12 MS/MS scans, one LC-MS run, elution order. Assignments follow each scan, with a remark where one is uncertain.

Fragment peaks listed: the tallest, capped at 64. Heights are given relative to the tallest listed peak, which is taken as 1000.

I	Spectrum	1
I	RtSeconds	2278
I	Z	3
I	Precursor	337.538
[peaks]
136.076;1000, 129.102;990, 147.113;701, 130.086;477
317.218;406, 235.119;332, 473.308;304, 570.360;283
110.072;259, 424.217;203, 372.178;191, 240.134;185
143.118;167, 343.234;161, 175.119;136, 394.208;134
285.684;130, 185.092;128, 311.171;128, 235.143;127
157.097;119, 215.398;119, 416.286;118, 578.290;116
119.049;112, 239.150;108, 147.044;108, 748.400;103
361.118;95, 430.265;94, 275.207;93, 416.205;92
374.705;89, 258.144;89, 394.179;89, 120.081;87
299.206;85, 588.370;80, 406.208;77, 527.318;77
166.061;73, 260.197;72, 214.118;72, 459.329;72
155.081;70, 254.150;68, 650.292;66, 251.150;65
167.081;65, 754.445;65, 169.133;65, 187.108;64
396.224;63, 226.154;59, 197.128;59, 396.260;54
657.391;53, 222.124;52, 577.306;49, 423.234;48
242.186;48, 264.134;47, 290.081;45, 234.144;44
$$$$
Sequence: no reliable match

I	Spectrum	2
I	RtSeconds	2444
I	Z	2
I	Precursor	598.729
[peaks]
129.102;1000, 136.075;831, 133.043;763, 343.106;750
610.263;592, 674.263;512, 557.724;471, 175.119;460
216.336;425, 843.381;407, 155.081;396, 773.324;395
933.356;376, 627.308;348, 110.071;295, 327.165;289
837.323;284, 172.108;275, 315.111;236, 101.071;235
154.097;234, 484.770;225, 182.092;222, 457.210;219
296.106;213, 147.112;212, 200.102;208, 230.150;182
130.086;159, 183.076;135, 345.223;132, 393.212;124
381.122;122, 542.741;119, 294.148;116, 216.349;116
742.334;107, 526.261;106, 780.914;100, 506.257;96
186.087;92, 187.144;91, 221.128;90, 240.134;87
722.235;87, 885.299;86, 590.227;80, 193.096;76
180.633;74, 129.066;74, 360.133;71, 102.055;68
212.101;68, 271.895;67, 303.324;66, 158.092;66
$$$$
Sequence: QAC(cam)YGC(cam)YM(ox)K
Match confidence: 0.90
Alternative assignments: -
Assigned peaks: a1 101.071 | y1-H2O 129.102 | y1-NH3 130.086 | immonium C(cam) 133.043 | immonium Y 136.075 | y1 147.112 | a2 172.108 | b2-H2O 182.092 | b2-NH3 183.076 | b2 200.102 | y2-CH4SO 230.150 | y2 294.148 | b3-NH3 343.106 | b3 360.133 | internal C(cam)YG 381.122 | y3-CH4SO 393.212 | y3 457.210 | y5-CH4SO 610.263 | y5 674.263 | b6-H2O 722.235 | y6-CH4SO 773.324 | y6 837.323 | b7-H2O 885.299 | y7-CH4SO 933.356

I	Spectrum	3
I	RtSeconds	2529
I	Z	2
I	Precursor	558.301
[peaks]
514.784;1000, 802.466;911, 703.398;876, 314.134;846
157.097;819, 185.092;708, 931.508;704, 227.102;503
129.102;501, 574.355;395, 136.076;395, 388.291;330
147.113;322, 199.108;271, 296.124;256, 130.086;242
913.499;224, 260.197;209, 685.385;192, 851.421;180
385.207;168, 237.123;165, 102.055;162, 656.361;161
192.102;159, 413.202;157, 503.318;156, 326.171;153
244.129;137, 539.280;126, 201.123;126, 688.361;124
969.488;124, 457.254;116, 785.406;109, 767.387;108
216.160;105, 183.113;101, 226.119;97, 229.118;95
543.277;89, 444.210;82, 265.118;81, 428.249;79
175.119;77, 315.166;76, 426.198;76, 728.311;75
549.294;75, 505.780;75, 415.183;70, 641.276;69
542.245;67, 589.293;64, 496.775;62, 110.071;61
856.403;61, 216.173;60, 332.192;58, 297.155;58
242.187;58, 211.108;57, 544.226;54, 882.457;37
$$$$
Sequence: no confident match

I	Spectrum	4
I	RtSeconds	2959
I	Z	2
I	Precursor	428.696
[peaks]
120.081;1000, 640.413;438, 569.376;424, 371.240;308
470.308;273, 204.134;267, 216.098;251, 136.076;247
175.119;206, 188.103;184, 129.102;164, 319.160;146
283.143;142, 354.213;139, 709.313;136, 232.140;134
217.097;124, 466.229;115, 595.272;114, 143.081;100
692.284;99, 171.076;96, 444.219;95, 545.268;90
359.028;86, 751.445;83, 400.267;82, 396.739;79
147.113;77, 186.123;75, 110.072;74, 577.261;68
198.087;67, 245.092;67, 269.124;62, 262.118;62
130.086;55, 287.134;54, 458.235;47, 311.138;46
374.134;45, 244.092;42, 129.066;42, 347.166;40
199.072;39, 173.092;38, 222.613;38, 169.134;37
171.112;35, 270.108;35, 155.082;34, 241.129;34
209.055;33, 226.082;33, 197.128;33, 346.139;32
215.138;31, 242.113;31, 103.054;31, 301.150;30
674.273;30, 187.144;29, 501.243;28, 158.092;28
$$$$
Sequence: FNEFDGK
Match confidence: 0.98
Alternative assignments: -
Assigned peaks: immonium F 120.081 | y1-H2O 129.102 | y1-NH3 130.086 | y1 147.113 | y2-H2O 186.123 | y2 204.134 | b2-NH3 245.092 | b2 262.118 | y3-H2O 301.150 | y3 319.160 | b3-NH3 374.134 | y4 466.229 | y5-H2O 577.261 | y5 595.272 | y6-NH3 692.284 | y6 709.313

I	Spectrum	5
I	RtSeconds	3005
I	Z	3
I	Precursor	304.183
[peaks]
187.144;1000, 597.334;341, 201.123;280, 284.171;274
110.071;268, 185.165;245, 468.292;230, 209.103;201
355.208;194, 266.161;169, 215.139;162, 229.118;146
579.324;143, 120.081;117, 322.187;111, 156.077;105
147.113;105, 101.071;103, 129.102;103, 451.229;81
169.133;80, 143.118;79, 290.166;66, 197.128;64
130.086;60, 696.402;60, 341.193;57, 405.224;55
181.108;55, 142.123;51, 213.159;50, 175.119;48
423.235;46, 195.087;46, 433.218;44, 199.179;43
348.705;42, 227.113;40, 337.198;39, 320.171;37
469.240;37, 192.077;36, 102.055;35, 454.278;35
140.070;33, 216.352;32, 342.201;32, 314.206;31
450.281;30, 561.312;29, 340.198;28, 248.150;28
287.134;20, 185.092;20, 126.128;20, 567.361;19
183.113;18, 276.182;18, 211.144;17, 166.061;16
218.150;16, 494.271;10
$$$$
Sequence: no reliable match

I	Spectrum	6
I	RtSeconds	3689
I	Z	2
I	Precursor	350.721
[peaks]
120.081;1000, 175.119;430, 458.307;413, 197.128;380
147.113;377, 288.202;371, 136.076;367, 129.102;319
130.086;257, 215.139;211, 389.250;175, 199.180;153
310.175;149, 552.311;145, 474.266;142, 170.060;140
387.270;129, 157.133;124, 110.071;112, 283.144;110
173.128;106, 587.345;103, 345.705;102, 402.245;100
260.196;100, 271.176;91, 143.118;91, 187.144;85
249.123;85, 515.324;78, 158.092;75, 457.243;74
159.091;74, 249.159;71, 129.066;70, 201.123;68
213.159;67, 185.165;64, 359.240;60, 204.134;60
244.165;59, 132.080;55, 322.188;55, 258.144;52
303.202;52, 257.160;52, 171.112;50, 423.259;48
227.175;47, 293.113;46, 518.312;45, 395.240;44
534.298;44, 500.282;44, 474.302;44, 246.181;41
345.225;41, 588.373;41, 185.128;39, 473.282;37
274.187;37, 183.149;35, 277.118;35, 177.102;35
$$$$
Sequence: unassigned

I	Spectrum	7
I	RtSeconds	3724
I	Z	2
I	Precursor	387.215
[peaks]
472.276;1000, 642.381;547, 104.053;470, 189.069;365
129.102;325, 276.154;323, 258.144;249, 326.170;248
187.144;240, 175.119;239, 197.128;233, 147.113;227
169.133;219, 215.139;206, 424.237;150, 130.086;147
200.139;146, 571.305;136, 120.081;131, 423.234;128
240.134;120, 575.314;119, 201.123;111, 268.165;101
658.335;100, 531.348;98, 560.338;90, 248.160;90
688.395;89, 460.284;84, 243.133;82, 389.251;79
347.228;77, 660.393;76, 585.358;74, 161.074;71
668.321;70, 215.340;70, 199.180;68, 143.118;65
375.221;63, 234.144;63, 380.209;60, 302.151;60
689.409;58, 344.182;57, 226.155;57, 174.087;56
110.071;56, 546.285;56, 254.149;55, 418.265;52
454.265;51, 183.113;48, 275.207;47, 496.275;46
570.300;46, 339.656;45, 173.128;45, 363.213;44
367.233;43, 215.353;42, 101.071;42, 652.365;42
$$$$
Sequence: MGLPVEK
Match confidence: 0.95
Alternative assignments: -
Assigned peaks: immonium M 104.053 | y1-H2O 129.102 | y1-NH3 130.086 | y1 147.113 | a2 161.074 | internal PV-CO 169.133 | b2 189.069 | internal PV 197.128 | y2-H2O 258.144 | internal GLP 268.165 | y2 276.154 | b3 302.151 | internal PVE 326.170 | internal GLPV 367.233 | y3 375.221 | y4-H2O 454.265 | y4 472.276 | y5 585.358 | y6 642.381

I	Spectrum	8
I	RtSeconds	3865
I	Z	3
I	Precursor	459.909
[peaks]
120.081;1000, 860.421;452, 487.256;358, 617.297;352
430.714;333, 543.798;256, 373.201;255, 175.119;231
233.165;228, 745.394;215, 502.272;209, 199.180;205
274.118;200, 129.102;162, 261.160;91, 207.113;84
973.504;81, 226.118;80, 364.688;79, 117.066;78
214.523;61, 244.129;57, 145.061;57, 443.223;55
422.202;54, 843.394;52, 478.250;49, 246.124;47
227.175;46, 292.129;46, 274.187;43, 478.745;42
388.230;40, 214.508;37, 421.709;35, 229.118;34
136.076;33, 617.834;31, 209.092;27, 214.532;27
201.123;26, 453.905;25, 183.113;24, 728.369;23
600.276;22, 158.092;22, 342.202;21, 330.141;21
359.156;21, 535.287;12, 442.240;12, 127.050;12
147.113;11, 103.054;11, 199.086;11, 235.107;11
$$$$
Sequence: no peptide assigned

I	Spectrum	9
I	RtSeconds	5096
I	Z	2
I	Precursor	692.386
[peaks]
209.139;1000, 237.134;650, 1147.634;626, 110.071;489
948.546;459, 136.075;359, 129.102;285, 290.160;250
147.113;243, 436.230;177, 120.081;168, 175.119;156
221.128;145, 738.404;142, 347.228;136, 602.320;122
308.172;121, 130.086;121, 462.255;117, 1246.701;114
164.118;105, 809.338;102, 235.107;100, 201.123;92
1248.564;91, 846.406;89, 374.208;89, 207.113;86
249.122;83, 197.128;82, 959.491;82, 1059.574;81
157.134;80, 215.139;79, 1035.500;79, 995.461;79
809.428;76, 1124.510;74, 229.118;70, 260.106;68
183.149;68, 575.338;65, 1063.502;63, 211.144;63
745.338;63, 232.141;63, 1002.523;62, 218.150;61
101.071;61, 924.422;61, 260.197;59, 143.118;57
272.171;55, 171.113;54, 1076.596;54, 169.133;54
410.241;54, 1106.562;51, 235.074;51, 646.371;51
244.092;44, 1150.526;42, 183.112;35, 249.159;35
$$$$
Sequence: K(ac)HYLPQLDSLK
Match confidence: 0.50
Alternative assignments: (ac)-KHYLPQLDSLK (confidence 0.40)
The fragments leave the site open.
Assigned peaks (best match): immonium Q 101.071 | immonium H 110.071 | y1-H2O 129.102 | y1-NH3 130.086 | immonium Y 136.075 | a1 143.118 | y1 147.113 | y2 260.197 | b2-H2O 290.160 | b2 308.172 | y3 347.228 | internal YLP 374.208 | y4 462.255 | y5 575.338 | b6 809.428 | y9-NH3 1059.574 | y9 1076.596 | b9-H2O 1106.562

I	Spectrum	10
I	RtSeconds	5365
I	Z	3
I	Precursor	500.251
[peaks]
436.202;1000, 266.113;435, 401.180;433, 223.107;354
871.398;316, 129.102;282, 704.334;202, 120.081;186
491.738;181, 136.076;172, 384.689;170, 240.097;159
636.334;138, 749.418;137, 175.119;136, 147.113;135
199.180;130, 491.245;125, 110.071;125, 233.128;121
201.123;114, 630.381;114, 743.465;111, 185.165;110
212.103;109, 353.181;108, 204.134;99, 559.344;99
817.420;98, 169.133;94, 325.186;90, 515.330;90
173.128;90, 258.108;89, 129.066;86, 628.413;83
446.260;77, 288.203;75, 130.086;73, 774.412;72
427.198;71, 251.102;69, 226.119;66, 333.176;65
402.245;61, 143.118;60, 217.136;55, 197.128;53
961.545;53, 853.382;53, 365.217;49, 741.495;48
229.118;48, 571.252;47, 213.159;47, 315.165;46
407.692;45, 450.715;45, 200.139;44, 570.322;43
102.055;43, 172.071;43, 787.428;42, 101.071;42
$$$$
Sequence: none found

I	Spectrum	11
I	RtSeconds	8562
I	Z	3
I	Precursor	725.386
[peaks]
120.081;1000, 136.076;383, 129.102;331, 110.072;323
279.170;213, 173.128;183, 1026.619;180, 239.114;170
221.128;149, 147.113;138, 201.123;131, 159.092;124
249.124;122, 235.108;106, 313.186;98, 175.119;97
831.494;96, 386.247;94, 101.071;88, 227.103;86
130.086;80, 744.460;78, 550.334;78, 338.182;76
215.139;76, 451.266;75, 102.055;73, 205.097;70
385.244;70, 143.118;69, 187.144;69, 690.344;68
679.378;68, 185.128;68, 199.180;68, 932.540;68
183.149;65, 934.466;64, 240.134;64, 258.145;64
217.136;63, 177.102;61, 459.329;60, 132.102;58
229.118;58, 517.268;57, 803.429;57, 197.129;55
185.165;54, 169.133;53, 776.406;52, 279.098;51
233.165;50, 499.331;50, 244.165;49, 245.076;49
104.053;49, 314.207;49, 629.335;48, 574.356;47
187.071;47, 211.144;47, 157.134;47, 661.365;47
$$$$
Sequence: HTVIVEKEDIEKEMLTFL
Match confidence: 0.90
Alternative assignments: -
Assigned peaks: immonium E 102.055 | immonium M 104.053 | immonium H 110.072 | immonium F 120.081 | y1 132.102 | b2 239.114 | y2 279.170 | internal TVI 314.207 | b3 338.182 | b4 451.266 | b9-H2O++ 517.268 | b5 550.334 | b6-H2O 661.365 | b6 679.378

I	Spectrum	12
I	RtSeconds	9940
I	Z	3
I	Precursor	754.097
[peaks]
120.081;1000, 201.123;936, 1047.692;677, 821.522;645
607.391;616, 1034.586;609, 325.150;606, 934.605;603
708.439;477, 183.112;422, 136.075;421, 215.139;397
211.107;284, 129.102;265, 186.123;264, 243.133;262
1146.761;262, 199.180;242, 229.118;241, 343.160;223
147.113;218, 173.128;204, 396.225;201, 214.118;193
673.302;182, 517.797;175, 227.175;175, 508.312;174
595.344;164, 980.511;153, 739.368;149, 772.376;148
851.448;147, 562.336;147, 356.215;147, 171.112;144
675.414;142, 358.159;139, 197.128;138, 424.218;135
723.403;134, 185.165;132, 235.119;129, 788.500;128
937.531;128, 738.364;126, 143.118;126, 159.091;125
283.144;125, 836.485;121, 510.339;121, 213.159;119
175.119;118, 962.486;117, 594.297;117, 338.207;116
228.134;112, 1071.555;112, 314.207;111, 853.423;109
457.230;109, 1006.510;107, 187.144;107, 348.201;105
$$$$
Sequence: EVNVDTVDELVLIITPHIIK
Match confidence: 0.99
Alternative assignments: -
Assigned peaks: y1-H2O 129.102 | y1 147.113 | internal LV-CO 185.165 | internal VN-CO 186.123 | y3++ 187.144 | internal IT-H2O 197.128 | internal LI-CO 199.180 | a2 201.123 | b2-H2O 211.107 | internal LV 213.159 | internal VN 214.118 | internal IT 215.139 | internal LI 227.175 | b2 229.118 | internal PH 235.119 | internal EL 243.133 | b3-H2O 325.150 | b3 343.160 | internal PHI 348.201 | internal DEL 358.159 | b4-H2O 424.218 | internal VDEL 457.230 | y4 510.339 | y5 607.391 | y6 708.439 | y7 821.522 | y8 934.605 | y9 1047.692 | y10 1146.761

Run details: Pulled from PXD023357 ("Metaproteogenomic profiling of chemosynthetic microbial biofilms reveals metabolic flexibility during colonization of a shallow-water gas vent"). Recorded for this sample: organism: microbial mat metagenome (Epsilon- and Gammaproteobacteria); material: filamentous microbial biofilm; setting: shallow-water marine gas vent, about 3 m depth; extract: total protein, Laemmli buffer and urea, in-gel trypsin digest; method: label-free nanoLC-MS/MS, C18, Q Exactive HF, data-dependent acquisition. For digestion, trypsin was used.